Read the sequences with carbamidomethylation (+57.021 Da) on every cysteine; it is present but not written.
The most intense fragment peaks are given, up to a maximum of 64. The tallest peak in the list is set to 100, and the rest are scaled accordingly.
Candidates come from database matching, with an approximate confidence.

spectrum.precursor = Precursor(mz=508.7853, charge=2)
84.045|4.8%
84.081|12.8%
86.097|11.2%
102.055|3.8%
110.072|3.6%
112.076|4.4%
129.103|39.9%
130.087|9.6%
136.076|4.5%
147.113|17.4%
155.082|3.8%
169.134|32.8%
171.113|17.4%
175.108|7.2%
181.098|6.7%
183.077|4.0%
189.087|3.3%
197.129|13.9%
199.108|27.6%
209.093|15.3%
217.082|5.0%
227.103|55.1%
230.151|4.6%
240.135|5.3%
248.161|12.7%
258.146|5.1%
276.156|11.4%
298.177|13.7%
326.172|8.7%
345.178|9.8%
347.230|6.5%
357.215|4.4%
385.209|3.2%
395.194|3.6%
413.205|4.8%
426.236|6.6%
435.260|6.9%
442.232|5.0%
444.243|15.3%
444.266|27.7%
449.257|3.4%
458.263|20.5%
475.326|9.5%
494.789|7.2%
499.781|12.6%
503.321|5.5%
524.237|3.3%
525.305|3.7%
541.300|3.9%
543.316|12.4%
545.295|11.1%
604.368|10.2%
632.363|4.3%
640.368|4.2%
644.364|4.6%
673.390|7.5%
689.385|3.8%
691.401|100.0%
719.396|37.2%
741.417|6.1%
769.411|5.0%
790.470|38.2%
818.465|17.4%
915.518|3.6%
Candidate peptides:
* [Acetyl]-VRN[Deamidated]EKSIK (90%)
Explained intensity: 22%
Precursor neutral mass: 1015.556 Da
Labelled peaks: Imm-E-H2O 84.045, Imm-K-NH3 84.081, Imm-L/I 86.097, Imm-E 102.055, y1-H2O 129.103, y1-NH3 130.087, y1 147.113, y3 347.230, y4 475.326, precursor-H2O++ 499.781, y5 604.368, y6 719.396

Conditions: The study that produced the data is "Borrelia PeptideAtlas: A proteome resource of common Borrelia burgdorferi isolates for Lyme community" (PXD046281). Sample species: Borreliella burgdorferi. Recorded for this sample: run type: fraction series; strain: B31-5A4; extract: total proteome, high pH reversed-phase fractionation; fraction: fraction 10.